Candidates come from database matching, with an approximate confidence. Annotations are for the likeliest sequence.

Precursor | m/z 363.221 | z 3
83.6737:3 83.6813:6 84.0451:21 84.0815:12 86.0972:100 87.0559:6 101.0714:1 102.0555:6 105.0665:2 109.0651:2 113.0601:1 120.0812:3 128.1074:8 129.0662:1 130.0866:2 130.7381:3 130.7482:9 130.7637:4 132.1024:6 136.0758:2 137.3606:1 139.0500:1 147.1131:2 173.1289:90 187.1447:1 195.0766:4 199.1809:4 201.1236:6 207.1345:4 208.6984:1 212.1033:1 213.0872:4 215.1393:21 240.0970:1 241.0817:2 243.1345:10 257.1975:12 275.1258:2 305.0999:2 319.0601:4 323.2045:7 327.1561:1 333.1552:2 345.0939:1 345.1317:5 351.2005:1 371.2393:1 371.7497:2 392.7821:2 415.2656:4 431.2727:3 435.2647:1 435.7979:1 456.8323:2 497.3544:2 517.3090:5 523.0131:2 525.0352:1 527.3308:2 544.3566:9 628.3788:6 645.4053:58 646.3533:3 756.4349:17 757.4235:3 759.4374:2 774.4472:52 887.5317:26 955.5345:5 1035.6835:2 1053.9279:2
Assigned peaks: 147.1131 (y1 +K) | 431.2727 (y3 +RQ) | 544.3566 (y4 +L) | 645.4053 (y5 +T) | 323.2045 (y5(2+)) | 774.4472 (y6 +E) | 887.5317 (y7 +I) | 201.1236 (b2 +SI) | 130.0866 (y1-NH3) | 527.3308 (y4-NH3) | 628.3788 (y5-NH3) | 756.4349 (y6-H2O) | 757.4235 (y6-NH3) | 435.2647 (y7-H2O(2+)) | 173.1289 (a2) | 187.1447 (int TL-CO) | 215.1393 (int TL) | 243.1345 (int IE) | 371.2393 (int TLR) | 84.0451 (E-H2O immonium) | 84.0815 (K-NH3 immonium) | 86.0972 (L/I immonium) | 101.0714 (Q immonium) | 102.0555 (E immonium)
Peptide matches:
  SIIETLRQK | near certain
Modified residues: none | Elemental formula: C47H86N14O15 | Share of listed intensity explained: 76% | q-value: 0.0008 | From protein: Heat shock protein HSP 90-alpha (HSP90AA1, P07900) | Protein positions: 641-649

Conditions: The biological source of the sample is Homo sapiens. Sample conditions: material: lung tumor tissue; clinical group: non-small cell lung carcinoma; extract: MHC class I immunoprecipitation (W6/32), eluted peptides. Undigested sample; no protease applied. MS used: orbitrap.